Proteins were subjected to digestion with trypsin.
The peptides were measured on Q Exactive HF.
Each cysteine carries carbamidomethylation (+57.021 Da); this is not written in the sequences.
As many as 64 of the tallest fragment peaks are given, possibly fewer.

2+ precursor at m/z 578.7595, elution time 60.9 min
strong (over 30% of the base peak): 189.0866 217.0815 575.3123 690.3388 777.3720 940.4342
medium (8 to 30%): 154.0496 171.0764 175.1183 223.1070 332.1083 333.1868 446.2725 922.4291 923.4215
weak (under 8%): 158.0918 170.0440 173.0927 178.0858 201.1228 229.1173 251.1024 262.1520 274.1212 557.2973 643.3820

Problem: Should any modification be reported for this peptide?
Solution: No, there is none to report.

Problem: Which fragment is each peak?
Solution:
y7+ 777.37
a2+ 189.09
b2+ 217.08
y8+ 940.43
y6+ 690.34
y5+ 575.31
y3+ 333.19
y4+ 446.27
y1+ 175.12
YS-CO internal 223.11
y8-H2O+ 922.43
SDE internal 332.11
y5-H2O+ 557.30
YS internal 251.10
y2+ 262.15
y1-NH3+ 158.09

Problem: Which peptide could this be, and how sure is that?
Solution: SEYSDEIASR
Estimated confidence: high, 99%

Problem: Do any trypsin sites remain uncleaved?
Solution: Missed cleavages: none.

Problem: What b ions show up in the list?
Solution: b2.

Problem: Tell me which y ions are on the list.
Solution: y1, y2, y3, y4, y5, y6, y7 and y8.

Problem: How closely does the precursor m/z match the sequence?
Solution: Computed m/z 578.7595, giving 0.0 ppm error.